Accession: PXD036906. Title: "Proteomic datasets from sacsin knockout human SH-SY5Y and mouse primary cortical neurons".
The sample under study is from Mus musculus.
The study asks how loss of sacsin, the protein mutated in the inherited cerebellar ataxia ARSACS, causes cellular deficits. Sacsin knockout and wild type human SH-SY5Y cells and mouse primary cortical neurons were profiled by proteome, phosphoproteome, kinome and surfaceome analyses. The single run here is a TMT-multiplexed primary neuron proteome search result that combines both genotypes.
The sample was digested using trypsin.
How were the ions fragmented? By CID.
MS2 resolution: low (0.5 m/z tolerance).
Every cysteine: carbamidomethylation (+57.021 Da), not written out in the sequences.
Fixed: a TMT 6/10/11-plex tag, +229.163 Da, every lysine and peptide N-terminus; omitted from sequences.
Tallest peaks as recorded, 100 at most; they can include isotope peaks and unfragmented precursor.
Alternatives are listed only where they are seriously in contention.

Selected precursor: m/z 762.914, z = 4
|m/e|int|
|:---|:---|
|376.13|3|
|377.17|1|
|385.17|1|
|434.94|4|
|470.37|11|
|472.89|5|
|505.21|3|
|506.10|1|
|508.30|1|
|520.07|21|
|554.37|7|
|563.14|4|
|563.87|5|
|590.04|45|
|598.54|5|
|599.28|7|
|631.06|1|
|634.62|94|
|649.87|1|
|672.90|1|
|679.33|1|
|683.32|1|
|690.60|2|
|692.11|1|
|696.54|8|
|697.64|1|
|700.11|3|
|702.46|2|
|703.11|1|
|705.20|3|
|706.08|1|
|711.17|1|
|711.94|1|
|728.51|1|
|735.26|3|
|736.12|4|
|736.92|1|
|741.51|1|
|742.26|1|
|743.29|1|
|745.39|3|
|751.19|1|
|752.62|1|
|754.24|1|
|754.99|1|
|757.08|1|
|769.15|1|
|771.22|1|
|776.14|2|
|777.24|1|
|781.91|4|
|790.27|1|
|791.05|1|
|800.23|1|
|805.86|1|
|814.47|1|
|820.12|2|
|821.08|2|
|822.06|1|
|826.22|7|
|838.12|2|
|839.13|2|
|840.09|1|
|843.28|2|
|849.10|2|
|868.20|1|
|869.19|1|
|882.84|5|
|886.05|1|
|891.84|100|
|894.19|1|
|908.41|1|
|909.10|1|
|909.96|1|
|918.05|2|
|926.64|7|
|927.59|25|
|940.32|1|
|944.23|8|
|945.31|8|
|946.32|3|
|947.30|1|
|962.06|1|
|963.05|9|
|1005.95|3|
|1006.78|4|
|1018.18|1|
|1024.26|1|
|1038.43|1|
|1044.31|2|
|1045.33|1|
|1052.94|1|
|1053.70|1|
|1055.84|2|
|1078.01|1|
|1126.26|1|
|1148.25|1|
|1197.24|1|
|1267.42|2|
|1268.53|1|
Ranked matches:
#1 SVPAGGAVAVSAAPGSAAPAAGSAPAAAEEK (very strong)
Mods: only the fixed ones
Elemental formula: C126[13C]8H220N34[15N]2O44
Calculated mass: 3047.6293 Da
Share of listed intensity explained: 52%
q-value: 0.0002
Precursor neutral mass: 3047.627 Da
Termini: one end was not made by the enzyme
Residues whose order the peaks leave open: S1-A9, S11-A13, P14-A17, A18-A24, P25-A27, A28-E29
Peaks accounted for: 376.13 (y1); 377.17 (y1 iso1); 470.37 (b9++); 472.89 (y7++); 505.21 (y2); 506.10 (y2 iso1); 520.07 (b10++); 634.62 (y3 or b13++); 705.20 (y4); 706.08 (y4 iso1); 735.26 (y14++); 891.84 (y18++); 944.23 (y7); 1005.95 (y21++)